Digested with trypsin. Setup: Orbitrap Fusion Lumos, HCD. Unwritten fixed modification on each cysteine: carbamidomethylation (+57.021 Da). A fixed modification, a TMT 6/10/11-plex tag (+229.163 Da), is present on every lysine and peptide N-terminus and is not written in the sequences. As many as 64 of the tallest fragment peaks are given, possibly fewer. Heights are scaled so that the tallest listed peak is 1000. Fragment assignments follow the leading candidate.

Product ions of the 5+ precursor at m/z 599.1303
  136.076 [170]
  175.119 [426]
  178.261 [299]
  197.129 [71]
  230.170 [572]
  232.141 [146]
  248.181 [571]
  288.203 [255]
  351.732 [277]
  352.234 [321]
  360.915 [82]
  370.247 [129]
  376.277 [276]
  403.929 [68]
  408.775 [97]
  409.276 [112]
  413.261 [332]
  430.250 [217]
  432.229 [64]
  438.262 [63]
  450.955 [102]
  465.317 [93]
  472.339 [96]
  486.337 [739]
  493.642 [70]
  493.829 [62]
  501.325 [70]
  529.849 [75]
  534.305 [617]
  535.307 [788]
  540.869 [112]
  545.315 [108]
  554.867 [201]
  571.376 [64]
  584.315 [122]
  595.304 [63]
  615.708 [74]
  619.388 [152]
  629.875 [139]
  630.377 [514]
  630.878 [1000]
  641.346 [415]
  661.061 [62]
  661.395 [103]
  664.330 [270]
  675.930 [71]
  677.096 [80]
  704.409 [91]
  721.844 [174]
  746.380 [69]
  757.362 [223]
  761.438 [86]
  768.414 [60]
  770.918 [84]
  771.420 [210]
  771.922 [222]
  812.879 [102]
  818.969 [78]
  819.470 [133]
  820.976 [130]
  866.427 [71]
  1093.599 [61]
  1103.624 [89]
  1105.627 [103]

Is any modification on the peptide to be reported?
Yes. Mods: deamidation on N11.

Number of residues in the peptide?
It contains 19 residues.

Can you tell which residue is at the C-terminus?
Arginine (R)

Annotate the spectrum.
mz,ion
486.337,b5^2
230.170,cleaved tag
630.377,y3-NH3
175.119,y1
413.261,b7^3
664.330,y8^2
757.362,y10^2
554.867,b6^2
721.844,y9^2
136.076,imm Y
619.388,b7^2
370.247,b6^3
584.315,y7^2
450.955,b8^3
812.879,y11-NH3^2
675.930,b8^2
501.325,b3
493.642,b9^3
438.262,y5^2

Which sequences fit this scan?
1) LTGIKHELQAN[Deamidated]CYEEVKDR [0.98]

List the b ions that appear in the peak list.
b3, b5, b6, b7, b8 and b9.

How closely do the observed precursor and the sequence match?
theoretical_mz=599.1294; error=+1.6 ppm.

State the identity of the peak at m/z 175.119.
For m/z 175.119, the assignment is y1: the last residue (R), charge 1+.